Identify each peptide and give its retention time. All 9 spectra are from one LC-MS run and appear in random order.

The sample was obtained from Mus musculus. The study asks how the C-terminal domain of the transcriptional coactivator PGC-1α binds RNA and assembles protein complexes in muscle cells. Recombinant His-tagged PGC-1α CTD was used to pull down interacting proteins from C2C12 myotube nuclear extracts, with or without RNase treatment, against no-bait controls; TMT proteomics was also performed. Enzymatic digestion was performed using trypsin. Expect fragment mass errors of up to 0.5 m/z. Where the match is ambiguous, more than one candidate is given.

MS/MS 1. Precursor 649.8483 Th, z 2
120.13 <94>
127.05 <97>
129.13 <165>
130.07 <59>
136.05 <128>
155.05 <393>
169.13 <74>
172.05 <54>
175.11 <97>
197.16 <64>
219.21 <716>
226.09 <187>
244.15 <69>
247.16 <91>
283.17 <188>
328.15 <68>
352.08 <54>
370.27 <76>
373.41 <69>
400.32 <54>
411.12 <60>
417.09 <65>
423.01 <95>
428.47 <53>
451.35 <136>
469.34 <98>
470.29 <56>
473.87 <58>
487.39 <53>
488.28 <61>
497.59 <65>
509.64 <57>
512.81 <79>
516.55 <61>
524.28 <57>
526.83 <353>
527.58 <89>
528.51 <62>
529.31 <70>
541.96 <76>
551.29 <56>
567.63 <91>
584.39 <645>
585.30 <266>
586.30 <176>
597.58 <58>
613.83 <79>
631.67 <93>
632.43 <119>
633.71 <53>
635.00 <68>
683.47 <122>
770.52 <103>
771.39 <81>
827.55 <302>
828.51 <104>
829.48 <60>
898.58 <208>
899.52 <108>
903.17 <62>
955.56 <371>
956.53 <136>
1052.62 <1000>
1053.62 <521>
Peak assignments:
ion	m/z
y1	175.11
a2	219.21
b2	247.16
y11++	526.83
b5	529.31
y8	770.52
y9	898.58
y9 M+1	899.52
y10	955.56
y10 M+1	956.53
y11	1052.62
y11 M+1	1053.62
First choice: [Acetyl]-M[Oxidation]GPGQAGGALLLR, confident, 99%
Retention time: 40.5 min

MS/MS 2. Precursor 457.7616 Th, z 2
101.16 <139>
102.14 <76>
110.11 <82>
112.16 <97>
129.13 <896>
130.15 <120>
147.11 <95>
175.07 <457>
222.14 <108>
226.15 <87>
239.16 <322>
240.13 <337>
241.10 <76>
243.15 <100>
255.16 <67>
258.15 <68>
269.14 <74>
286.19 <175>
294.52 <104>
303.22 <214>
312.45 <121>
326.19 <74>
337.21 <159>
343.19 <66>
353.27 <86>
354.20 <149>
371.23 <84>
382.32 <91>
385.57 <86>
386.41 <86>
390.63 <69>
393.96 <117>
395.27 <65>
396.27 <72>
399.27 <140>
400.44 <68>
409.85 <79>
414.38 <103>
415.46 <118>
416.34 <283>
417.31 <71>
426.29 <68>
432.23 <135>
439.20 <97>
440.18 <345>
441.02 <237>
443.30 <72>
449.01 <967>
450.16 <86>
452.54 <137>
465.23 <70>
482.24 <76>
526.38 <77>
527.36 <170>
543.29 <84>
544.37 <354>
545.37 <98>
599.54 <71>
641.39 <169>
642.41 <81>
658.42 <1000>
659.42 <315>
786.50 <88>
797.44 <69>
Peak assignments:
ion	m/z
a1	101.16
y1	175.07
b2-H2O	239.16
b2-NH3	240.13
y2-NH3	286.19
y2	303.22
a3	343.19
b3-H2O	353.27
b3-NH3	354.20
b3	371.23
y6++	393.96
y3-NH3	399.27
y3	416.34
y3 M+1	417.31
precursor-H2O++	449.01
b4-NH3	482.24
y4-H2O	526.38
y4-NH3	527.36
y4	544.37
y4 M+1	545.37
y5-NH3	641.39
y5-NH3 M+1	642.41
y5	658.42
y5 M+1	659.42
y6	786.50
First choice: QKNQLQR, confident, 99%
Retention time: 14.4 min

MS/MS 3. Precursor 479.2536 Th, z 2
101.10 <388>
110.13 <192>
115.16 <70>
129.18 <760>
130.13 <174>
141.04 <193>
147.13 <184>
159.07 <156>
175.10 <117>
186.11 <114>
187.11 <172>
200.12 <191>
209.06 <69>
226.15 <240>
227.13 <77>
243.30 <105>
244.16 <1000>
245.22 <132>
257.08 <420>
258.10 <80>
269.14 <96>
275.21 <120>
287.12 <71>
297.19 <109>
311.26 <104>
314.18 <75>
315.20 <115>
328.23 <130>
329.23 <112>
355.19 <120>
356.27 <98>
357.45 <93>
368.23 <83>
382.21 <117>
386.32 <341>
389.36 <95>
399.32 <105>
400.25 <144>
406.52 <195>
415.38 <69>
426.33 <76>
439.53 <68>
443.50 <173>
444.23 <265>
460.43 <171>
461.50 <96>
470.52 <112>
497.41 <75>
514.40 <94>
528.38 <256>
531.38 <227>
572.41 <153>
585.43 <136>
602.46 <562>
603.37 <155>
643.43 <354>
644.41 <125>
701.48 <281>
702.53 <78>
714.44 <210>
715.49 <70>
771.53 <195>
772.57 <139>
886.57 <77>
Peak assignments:
ion	m/z
y1-H2O	129.18
y1	147.13
y2-H2O or b2-NH3	226.15
b2	243.30
y2	244.16
y3-H2O	297.19
y3	315.20
precursor-H2O++	470.52
b4	528.38
b5	643.43
b5 M+1	644.41
b6	714.44
First choice: [Acetyl]-LSERDAPK, confident, 98%
Retention time: 17.1 min

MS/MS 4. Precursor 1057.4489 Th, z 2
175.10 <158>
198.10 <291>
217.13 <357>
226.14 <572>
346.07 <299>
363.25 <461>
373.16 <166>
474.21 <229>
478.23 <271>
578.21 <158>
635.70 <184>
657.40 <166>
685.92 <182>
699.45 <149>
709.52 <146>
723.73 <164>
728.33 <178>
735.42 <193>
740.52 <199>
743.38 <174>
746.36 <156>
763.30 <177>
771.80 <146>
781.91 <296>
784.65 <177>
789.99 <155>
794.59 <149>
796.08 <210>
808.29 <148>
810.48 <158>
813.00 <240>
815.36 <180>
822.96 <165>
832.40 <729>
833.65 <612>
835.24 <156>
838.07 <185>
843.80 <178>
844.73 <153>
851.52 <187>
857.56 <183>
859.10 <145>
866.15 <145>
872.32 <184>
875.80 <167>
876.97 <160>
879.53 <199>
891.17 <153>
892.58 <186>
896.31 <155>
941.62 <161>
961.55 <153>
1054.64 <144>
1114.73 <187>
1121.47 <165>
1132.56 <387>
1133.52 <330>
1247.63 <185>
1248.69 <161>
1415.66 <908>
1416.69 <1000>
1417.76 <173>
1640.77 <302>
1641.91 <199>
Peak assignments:
ion	m/z
y1	175.10
b2	217.13
b3	346.07
y3	363.25
b4	474.21
y4	478.23
b6 or y13-H2O++	699.45
y6	735.42
y7-NH3	815.36
y7	832.40
y8	961.55
y10	1132.56
y10 M+1	1133.52
y11	1247.63
y11 M+1	1248.69
y13	1415.66
y13 M+1	1416.69
y15	1640.77
y15 M+1	1641.91
First choice: TDEQPQPADGNEPQEDSTR, confident, 99%
Retention time: 21.1 min

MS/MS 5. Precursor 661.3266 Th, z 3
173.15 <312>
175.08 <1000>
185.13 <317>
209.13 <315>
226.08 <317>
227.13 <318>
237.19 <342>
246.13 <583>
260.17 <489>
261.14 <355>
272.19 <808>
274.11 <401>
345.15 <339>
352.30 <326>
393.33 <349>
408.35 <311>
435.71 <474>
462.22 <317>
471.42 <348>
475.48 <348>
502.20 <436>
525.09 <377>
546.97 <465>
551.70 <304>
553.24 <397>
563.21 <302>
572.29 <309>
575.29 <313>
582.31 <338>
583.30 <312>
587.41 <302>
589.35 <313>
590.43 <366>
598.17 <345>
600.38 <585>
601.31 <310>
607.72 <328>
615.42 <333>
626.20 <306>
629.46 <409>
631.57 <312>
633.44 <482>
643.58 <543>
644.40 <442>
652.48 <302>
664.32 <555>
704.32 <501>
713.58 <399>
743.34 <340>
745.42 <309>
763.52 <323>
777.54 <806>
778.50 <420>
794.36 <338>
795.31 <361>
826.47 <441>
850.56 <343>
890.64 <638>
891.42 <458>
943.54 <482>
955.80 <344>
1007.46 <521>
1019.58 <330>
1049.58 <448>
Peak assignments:
ion	m/z
a2	175.08
y2	260.17
b9++	546.97
b5	575.29
y5	664.32
b6 or y11++	704.32
y6	777.54
y6 M+1	778.50
y13++	826.47
y7 or y14++	890.64
y8	1019.58
First choice: AMKDEEKMEILEM[Oxidation]QLK, confident, 99%
Retention time: 47.2 min

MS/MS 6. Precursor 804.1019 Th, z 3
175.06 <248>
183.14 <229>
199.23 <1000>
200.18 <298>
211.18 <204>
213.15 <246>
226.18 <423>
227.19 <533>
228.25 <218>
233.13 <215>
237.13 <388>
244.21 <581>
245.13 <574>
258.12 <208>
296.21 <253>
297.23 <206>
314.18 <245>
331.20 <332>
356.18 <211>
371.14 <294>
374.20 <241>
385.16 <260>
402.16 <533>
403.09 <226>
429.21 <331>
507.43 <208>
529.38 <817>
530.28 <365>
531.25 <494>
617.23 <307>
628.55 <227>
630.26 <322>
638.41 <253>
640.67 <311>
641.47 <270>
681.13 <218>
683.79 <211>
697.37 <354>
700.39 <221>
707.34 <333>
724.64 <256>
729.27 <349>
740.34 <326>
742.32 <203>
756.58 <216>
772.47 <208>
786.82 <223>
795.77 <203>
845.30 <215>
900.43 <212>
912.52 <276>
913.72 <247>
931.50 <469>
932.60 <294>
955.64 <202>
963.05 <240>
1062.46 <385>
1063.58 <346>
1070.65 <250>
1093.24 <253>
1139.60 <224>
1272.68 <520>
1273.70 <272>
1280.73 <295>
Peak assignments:
ion	m/z
a2	199.23
y2-H2O	226.18
b2	227.19
y2	244.21
b3-H2O	296.21
b3	314.18
y3	331.20
b4	385.16
y5	529.38
y5 M+1	530.28
y6	630.26
b14++	740.34
y17++	900.43
y9	931.50
y9 M+1	932.60
y10	1062.46
y12	1272.68
y12 M+1	1273.70
First choice: LISAVQSPKVDPIMSDVTPTSPK, confident, 99%
Retention time: 55.6 min

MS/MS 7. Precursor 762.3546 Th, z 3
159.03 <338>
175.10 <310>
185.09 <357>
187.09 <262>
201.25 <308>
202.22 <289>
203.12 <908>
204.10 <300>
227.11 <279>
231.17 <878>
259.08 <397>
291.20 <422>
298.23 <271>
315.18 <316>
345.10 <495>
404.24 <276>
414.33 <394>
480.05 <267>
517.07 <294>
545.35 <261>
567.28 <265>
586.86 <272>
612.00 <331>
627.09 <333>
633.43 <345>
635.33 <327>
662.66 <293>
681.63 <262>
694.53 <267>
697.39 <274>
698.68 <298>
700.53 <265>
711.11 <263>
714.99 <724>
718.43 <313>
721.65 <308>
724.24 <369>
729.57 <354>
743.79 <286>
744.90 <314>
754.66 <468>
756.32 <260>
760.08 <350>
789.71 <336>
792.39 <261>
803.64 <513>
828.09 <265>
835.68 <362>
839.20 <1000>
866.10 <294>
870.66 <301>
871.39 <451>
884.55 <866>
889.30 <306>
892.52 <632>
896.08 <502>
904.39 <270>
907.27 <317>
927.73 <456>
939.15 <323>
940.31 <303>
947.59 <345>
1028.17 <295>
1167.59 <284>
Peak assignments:
ion	m/z
y2-NH3	187.09
a2	203.12
b2	231.17
y3	291.20
b3	345.10
y4	404.24
b5	545.35
b13++	633.43
b14++	697.39
y13++	698.68
y16++	835.68
y17++ or b9-H2O	871.39
b9	889.30
y8	892.52
y18++	927.73
y20++	1028.17
y10	1167.59
First choice: TENSLASGEASAM[Oxidation]KEETELSGK, confident, 99%
Retention time: 39.5 min

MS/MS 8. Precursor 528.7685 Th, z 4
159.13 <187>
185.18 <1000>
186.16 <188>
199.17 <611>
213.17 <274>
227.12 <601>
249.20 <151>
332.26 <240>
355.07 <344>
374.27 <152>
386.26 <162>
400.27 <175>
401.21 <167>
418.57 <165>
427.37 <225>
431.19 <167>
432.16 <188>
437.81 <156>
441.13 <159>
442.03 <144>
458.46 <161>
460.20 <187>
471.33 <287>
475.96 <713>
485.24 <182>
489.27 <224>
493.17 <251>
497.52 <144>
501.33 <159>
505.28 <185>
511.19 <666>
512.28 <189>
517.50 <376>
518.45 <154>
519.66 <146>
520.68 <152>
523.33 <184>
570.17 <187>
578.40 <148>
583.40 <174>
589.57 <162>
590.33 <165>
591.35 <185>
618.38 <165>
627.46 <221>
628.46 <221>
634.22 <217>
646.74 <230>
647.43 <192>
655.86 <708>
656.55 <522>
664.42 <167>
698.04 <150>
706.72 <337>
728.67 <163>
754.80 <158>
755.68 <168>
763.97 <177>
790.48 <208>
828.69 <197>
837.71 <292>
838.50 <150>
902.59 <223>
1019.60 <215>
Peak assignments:
ion	m/z
immonium W	159.13
a2	185.18
b2	213.17
y3	332.26
y5	517.50
y5 M+1	518.45
y12++	655.86
y13++	706.72
y14++	763.97
y7	790.48
y15++	837.71
y9	1019.60
First choice: VIPEFDTPGHTQSWGKGQK, confident, 99%
Retention time: 42.3 min

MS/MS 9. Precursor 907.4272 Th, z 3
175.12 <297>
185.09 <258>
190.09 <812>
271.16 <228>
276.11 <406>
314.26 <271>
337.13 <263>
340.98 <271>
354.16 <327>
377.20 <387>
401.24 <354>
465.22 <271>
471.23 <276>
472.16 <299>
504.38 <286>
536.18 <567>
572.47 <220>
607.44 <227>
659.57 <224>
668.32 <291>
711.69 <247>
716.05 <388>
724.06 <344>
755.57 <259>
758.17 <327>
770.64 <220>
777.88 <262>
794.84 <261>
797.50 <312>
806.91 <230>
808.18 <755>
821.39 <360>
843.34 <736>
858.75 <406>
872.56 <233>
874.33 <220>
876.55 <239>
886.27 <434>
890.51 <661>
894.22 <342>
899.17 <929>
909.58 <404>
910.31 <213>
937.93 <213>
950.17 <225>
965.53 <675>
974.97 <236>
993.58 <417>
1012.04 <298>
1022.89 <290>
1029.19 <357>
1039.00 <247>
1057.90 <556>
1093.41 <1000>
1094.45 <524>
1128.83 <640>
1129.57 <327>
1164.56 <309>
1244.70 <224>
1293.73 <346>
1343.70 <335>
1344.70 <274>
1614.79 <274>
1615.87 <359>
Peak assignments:
ion	m/z
y1	175.12
b1	190.09
b2	337.13
b3	465.22
b4	536.18
b5	607.44
y14++	716.05
b25+++	806.91
y16++	808.18
y8	821.39
y17++	858.75
y18++	894.22
y10	965.53
y20++	993.58
b21++	1022.89
y21++	1029.19
y22++	1057.90
y11 or y23++	1093.41
y24++	1128.83
y12	1164.56
y13	1293.73
y16	1614.79
First choice: [Acetyl]-M[Oxidation]FQAAGAAQATPSHEAKGSSGSSTVQR, confident, 99%
Retention time: 31.8 min